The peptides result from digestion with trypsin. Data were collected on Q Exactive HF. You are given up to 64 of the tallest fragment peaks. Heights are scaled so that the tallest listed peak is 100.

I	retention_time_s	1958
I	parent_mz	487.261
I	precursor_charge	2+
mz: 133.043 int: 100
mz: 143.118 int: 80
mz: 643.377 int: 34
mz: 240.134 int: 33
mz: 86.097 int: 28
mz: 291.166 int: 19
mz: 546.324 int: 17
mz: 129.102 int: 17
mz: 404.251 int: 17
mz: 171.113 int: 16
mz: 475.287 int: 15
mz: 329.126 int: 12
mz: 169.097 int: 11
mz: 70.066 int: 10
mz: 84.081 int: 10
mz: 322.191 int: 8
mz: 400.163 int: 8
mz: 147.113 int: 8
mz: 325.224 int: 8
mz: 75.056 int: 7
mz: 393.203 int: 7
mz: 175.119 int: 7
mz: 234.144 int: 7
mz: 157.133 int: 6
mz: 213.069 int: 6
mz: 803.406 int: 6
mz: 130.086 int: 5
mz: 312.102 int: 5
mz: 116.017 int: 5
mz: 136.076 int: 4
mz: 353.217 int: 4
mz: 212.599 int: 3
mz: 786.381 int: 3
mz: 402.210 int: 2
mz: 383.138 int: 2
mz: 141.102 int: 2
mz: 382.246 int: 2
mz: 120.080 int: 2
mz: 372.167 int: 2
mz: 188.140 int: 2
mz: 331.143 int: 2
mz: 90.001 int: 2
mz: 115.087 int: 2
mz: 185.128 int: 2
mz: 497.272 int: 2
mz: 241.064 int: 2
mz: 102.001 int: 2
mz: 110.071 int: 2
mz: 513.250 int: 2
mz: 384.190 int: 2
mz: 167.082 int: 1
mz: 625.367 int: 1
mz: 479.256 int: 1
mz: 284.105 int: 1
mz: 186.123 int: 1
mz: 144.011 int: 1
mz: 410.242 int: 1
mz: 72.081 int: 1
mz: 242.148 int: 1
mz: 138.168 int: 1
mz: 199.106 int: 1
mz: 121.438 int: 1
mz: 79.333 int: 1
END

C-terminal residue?
K, lysine.

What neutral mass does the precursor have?
By the relation M = (m/z − 1.00728) × 2, M is 972.507 Da.

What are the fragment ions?
imm(P) 70.066, imm(K-NH3) 84.081, imm(L/I) 86.097, y1-H2O 129.102, y1-NH3 130.086, imm(C(cam)) 133.043, internal-PA-CO 141.102, a2 143.118, y1 147.113, internal-AL-CO 157.133, internal-PA 169.097, b2 171.113, internal-AL 185.128, y2 234.144, internal-PAA 240.134, internal-ALG 242.148, y3 291.166, y7++ 322.191, internal-C(cam)PA 329.126, b3 331.143, internal-PAAL 353.217, y8-H2O++ 393.203, internal-C(cam)PAA 400.163, y8++ 402.210, y4 404.251, internal-PAALG 410.242, y5 475.287, internal-PAALGS 497.272, y6 546.324, y7-H2O 625.367, y7 643.377, y8-NH3 786.381, y8 803.406

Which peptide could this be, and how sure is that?
GIC(cam)PAALGSK
Probability correct: 99%
Alternatives: none found

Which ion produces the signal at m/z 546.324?
The peak at m/z 546.324 comes from y6, that is, the last 6 residues (AALGSK), charge 1+.

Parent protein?
PQQ-dependent dehydrogenase, methanol/ethanol family (SAMN04488557_0701, A0A1I7MXQ4, Hyphomicrobium facile), residues 415 to 424 (not unique: other genes encoding it, 3).

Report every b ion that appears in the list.
b2 and b3.